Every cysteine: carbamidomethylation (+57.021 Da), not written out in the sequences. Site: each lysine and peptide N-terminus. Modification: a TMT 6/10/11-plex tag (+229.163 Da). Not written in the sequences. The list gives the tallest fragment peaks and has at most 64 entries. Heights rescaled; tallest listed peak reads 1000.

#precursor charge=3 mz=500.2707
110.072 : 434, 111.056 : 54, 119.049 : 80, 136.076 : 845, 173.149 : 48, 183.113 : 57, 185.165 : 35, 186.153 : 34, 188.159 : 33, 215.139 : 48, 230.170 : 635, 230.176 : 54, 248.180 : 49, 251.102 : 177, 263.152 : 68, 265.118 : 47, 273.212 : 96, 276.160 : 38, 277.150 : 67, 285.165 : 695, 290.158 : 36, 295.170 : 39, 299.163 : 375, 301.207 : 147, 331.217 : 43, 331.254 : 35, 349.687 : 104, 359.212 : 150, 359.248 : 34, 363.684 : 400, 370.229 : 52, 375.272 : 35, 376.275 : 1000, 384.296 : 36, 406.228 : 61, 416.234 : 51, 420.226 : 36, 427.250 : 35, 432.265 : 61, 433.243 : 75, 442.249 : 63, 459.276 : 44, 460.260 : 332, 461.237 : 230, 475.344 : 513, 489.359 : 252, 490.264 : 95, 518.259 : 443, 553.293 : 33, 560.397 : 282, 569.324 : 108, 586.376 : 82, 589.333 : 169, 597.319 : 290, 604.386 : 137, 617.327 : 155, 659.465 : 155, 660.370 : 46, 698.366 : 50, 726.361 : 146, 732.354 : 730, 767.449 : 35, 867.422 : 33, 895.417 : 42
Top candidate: ACGVDYEVK
Posterior probability: 0.99
Chemical formula: C60[13C]8H109N13[15N]2O20S; Explained intensity: 51%; Cleavages seen: 8 of 8; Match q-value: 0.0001; Protein match: Beta-arrestin-1 (ARRB1, P49407); Stretches of unproven order: none
Fragment assignments: 136.08 immonium Y, 230.17 cleaved tag, 273.21 a1, 301.21 b1, 359.25 y1-NH3, 376.28 y1, 433.24 a2, 461.24 b2, 475.34 y2, 490.26 a3, 518.26 b3, 586.38 y3-H2O, 589.33 a4, 604.39 y3, 617.33 b4, 732.35 b5, 767.45 y4, 867.42 a6, 895.42 b6
Probably co-isolated: ETHEIVAIK, charge 3, m/z 499.97; its peaks: 460.26 b2, 489.36 y2, 560.40 y3, 597.32 b3, 659.47 y4, 726.36 b4

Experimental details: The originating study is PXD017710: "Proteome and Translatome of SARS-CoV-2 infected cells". Sample: Homo sapiens. Conditions of this sample: run type: fraction series; material: cells; fraction: 3. Proteolysis was carried out with trypsin. The measurements used Q Exactive HF as the mass spectrometer and HCD for fragmentation.